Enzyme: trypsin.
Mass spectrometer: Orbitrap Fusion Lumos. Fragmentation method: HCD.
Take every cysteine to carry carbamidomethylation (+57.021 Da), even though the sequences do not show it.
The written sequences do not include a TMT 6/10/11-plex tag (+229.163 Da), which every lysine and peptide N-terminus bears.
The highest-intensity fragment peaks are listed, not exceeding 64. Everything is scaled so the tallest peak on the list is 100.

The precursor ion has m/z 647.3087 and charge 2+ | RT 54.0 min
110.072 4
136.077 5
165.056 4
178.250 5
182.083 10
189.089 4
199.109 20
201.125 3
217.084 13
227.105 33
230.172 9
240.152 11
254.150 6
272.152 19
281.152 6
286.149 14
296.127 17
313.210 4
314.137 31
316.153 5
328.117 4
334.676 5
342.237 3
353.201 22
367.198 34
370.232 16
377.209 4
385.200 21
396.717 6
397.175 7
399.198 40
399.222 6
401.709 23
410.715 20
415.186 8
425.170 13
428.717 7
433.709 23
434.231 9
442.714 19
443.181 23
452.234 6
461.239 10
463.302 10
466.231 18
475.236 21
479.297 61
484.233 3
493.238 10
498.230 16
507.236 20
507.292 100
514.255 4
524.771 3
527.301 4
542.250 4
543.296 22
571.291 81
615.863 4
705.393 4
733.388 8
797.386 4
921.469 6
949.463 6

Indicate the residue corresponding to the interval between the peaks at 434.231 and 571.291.
Measured gap 137.060 versus residue mass 137.059: a match to histidine (H).

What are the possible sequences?
M[+15.9949]GHPESEVY
Probability correct: 99%

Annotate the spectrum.
ion	m/z
y1	182.083
y2	281.152
b1	377.209
b2	434.231
b3	571.291
b4^2	334.676
b5	797.386
b5^2	399.198
b6^2	442.714
b7^2	507.236
b2-64	370.232
b3-64	507.292
b5-64	733.388
b6-18^2	433.709
b7-64	949.463
b7-18^2	498.230
a3	543.296
PES-18 internal	296.127
PES internal	314.137
SEV internal	316.153
PESE internal	443.181
PESEV internal	542.250
immonium H	110.072
immonium Y	136.077
intact tag	230.172

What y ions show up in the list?
y1 and y2.

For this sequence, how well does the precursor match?
Compared with the calculated m/z (647.3028), the error amounts to +9.2 ppm.

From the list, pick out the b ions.
b1, b2, b3, b4, b5, b6 and b7.